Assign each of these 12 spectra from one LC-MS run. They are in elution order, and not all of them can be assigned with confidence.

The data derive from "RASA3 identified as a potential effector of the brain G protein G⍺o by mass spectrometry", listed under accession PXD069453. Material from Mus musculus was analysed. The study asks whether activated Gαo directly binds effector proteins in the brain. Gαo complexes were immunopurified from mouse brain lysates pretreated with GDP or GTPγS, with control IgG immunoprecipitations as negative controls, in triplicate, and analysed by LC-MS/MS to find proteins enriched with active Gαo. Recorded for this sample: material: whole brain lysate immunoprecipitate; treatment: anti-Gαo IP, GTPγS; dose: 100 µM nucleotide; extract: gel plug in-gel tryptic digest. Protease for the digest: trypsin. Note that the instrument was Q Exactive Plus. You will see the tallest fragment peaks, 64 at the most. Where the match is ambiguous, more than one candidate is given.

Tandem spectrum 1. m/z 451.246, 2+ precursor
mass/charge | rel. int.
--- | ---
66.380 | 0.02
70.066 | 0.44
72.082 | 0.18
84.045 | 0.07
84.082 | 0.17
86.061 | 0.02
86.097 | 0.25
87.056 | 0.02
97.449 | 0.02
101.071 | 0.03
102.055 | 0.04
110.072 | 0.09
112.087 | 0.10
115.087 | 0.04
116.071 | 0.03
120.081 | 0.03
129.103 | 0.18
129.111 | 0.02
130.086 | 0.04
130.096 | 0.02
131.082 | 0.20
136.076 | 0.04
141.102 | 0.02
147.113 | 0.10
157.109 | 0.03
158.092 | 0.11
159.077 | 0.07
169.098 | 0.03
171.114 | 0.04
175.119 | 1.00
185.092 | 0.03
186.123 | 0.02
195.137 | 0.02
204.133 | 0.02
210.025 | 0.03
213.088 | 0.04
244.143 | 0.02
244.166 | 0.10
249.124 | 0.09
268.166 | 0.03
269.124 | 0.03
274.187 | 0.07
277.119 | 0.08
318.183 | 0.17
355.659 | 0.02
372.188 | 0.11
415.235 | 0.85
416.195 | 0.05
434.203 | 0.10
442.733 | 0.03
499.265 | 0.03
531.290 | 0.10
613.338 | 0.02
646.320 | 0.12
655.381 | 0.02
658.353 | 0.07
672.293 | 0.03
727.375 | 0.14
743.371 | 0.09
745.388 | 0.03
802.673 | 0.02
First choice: RSPGTEVR (low, 45%); else RSPASIDR (very low, 20%)
Another sequence also explains some of the peaks.
Neutral mass: 900.477 Da
Fragment annotation (top candidate): 70.066 (imm. P), 72.082 (imm. V), 84.045 (imm. E-18), 102.055 (imm. E), 112.087 (imm. R-17), 157.109 (y1-18), 158.092 (y1-17), 175.119 (y1), 244.143 (b2), 274.187 (y2), 442.733 (precursor-17^2), 499.265 (b5), 658.353 (y6), 727.375 (b7), 745.388 (y7)

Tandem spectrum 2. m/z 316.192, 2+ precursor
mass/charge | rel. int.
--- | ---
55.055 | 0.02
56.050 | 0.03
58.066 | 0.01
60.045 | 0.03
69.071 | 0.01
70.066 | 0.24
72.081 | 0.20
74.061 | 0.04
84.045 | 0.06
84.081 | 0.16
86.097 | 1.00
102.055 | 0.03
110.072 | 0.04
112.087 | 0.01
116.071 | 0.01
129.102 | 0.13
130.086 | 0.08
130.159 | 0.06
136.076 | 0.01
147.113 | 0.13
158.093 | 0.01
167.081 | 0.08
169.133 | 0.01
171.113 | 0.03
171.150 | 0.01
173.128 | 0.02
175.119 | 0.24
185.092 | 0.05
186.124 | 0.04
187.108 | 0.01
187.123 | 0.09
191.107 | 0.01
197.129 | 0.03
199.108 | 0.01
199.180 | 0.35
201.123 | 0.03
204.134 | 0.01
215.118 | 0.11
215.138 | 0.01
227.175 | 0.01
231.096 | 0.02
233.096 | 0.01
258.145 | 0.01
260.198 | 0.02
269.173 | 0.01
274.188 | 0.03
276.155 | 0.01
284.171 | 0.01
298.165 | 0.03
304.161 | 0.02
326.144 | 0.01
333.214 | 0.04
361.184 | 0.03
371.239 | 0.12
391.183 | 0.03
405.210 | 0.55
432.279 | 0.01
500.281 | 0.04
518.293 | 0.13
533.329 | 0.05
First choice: unidentified
Neutral mass: 630.369 Da

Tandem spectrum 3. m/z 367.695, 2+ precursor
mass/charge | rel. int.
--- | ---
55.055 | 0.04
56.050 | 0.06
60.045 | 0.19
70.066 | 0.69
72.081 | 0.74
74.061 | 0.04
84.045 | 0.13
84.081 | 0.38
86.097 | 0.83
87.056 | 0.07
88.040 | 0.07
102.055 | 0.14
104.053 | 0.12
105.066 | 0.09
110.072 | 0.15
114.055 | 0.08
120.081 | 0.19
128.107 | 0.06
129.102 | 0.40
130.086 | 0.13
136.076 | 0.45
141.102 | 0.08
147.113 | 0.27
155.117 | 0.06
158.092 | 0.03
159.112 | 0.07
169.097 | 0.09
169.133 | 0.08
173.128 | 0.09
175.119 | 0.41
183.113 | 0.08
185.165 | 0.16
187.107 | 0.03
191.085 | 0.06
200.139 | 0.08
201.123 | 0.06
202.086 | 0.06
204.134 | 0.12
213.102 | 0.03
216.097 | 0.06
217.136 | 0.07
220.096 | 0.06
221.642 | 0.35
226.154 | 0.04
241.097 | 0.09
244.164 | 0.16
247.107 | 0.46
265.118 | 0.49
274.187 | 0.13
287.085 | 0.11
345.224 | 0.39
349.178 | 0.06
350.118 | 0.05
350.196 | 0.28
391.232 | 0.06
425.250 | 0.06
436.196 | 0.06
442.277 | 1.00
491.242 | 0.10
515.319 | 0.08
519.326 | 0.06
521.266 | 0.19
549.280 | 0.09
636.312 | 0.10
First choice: no reliable match
Neutral mass: 733.375 Da

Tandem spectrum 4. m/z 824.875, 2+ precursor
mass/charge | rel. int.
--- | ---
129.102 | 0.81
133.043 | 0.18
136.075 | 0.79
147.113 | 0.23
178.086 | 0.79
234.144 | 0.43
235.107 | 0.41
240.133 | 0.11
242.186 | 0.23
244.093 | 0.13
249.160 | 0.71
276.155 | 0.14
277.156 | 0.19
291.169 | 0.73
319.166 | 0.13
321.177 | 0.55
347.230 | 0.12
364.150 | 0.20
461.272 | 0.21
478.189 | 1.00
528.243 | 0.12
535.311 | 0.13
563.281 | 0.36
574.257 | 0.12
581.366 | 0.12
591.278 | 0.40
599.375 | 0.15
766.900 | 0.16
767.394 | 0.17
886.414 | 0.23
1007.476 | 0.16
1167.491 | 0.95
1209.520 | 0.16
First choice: none found
Neutral mass: 1647.735 Da

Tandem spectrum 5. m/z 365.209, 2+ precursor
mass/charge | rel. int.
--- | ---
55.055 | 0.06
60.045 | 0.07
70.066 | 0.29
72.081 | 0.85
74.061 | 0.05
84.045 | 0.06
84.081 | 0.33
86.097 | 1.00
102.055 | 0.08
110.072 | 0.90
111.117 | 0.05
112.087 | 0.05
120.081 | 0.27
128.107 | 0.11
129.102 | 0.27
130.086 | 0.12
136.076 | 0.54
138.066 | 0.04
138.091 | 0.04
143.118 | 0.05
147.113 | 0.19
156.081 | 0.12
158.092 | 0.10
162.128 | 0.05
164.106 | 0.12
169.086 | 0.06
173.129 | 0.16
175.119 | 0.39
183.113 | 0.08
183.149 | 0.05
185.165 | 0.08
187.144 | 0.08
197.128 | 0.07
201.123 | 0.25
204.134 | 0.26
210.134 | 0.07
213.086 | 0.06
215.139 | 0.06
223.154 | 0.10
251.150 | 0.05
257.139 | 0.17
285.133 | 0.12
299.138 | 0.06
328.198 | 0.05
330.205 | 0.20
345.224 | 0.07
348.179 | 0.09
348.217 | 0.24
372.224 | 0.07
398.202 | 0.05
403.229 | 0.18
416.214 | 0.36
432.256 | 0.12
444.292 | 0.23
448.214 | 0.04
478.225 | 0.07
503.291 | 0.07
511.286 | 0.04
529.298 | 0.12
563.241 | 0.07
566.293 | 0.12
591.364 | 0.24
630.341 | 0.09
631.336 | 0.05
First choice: VTLPDGK (fairly high, 85%)
Neutral mass: 728.403 Da
Order not fixed by the main ion series: P4-D5
Fragment annotation: 70.066 (imm. P), 72.081 (imm. V), 74.061 (imm. T), 84.081 (imm. K-17), 86.097 (imm. L/I), 129.102 (y1-18), 130.086 (y1-17), 147.113 (y1), 173.129 (a2), 183.113 (b2-18), 201.123 (b2), 204.134 (y2), 398.202 (y4-18), 416.214 (y4), 511.286 (y5-18), 529.298 (y5), 630.341 (y6)

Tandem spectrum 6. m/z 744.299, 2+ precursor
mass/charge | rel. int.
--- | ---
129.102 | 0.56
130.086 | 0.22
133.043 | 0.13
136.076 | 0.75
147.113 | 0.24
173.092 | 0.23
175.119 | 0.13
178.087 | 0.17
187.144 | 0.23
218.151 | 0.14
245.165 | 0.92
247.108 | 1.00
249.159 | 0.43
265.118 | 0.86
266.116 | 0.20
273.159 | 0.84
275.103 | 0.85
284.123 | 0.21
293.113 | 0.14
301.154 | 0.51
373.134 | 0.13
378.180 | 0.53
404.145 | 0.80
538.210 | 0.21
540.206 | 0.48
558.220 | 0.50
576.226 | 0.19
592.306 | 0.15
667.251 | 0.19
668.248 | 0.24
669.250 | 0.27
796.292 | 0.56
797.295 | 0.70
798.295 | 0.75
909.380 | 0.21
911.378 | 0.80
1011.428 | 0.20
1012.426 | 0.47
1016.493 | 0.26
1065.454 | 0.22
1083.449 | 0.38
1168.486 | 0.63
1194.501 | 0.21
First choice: unidentified
Neutral mass: 1486.583 Da

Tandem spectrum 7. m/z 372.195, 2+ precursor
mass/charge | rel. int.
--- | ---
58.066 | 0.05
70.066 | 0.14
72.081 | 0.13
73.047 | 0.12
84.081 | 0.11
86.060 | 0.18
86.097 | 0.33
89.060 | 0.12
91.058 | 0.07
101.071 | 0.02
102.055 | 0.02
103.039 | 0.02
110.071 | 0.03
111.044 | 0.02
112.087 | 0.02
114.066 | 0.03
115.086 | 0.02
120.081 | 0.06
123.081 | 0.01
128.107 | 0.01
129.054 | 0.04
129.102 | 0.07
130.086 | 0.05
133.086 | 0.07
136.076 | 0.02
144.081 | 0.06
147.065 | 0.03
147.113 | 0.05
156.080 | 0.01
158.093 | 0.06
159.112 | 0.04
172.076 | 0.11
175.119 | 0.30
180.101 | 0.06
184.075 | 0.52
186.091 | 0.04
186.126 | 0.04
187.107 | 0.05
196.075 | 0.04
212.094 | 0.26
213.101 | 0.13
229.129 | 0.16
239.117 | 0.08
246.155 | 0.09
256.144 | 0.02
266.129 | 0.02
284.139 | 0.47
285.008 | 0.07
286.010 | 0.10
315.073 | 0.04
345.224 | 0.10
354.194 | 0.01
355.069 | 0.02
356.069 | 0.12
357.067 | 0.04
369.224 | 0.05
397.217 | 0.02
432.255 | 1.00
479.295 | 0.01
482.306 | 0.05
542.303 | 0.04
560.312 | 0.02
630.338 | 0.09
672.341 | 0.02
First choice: no peptide assigned
Neutral mass: 742.375 Da

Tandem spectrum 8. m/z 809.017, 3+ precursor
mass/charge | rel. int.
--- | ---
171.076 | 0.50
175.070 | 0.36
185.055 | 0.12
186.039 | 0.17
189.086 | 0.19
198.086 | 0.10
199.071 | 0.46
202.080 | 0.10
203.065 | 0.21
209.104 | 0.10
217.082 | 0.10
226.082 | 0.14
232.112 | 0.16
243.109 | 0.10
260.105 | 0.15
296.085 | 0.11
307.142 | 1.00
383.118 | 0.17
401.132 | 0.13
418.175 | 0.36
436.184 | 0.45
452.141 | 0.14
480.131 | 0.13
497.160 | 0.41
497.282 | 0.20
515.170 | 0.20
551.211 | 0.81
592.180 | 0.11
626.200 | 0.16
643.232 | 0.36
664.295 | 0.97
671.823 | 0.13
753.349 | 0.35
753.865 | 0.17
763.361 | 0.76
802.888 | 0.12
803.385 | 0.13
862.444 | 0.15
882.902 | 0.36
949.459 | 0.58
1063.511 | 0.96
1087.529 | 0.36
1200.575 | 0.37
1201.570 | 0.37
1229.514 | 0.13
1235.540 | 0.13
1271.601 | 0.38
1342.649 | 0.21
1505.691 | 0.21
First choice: no confident match
Neutral mass: 2424.029 Da

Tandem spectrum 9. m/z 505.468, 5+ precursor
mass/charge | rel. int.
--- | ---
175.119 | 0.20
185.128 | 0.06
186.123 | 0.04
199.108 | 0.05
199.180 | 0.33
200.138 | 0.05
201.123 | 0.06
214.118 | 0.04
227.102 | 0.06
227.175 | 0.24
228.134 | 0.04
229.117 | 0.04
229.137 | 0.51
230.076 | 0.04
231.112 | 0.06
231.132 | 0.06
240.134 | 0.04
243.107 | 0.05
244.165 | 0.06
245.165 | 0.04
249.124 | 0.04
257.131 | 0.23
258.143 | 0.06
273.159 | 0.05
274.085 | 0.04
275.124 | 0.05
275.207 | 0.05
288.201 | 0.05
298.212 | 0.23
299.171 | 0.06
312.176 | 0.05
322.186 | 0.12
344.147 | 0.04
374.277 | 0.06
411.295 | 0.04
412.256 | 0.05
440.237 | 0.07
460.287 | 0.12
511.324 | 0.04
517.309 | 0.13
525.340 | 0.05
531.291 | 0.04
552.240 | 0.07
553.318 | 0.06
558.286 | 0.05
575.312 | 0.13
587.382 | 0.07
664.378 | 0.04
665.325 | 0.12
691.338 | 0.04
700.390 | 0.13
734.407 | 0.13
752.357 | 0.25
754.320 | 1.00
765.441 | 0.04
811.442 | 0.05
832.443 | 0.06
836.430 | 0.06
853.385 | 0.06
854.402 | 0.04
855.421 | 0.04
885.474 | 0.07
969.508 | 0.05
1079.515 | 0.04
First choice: IIAINVNDPEAEKFHDIDDVKK (fairly high, 90%)
Neutral mass: 2522.304 Da
Order not fixed by the main ion series: V6-F14, D16-D19
Fragment annotation: 199.180 (a2), 227.175 (b2), 275.207 (y2), 298.212 (b3), 374.277 (y3), 411.295 (b4), 525.340 (b5), 700.390 (y6-17), 832.443 (y7), 969.508 (y8)

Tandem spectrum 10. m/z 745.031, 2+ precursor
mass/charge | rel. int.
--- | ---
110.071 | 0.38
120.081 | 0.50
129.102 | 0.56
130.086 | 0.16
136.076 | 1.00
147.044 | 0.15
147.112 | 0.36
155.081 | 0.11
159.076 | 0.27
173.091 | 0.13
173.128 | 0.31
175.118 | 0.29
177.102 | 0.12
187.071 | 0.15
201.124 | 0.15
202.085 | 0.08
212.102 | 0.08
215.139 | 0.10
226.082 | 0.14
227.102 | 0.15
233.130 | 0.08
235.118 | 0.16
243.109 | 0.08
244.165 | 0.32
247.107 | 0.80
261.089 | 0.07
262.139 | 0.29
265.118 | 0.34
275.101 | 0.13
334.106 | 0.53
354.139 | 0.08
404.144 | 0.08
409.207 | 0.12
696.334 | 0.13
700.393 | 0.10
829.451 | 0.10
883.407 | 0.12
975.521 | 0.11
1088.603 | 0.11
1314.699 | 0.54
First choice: none found
Neutral mass: 1488.047 Da

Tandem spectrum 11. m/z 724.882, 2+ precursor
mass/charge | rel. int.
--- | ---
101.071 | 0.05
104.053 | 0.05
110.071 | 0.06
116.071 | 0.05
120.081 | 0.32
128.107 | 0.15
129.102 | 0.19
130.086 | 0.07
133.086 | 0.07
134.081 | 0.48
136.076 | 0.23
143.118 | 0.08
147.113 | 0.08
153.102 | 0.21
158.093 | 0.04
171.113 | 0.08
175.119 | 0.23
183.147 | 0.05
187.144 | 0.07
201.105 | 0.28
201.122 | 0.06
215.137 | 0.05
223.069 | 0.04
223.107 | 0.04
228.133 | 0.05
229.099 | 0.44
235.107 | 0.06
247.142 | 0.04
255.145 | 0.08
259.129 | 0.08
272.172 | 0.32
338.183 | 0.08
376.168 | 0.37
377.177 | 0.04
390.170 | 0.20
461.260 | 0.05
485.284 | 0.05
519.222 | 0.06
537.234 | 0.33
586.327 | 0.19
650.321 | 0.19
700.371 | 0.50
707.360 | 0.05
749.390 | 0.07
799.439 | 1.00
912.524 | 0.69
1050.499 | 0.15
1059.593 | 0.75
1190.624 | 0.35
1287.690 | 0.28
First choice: MNKAAAIVLSGDMK (very low, 35%)
Neutral mass: 1447.749 Da
Fragment annotation: 104.053 (imm. M), 129.102 (y1-18), 130.086 (y1-17), 147.113 (y1), 519.222 (y5-18), 537.234 (y5), 650.321 (y6), 700.371 (b7), 749.390 (y7), 799.439 (b8), 912.524 (b9)

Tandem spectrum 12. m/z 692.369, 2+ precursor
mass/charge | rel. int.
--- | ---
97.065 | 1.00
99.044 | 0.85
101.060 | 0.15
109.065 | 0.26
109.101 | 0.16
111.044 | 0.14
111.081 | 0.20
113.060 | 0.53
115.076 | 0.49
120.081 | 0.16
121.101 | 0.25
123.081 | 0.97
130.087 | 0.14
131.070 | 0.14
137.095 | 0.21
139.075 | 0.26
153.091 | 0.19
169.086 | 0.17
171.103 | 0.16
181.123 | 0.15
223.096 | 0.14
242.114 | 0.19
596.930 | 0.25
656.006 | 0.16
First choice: no reliable match
Neutral mass: 1382.723 Da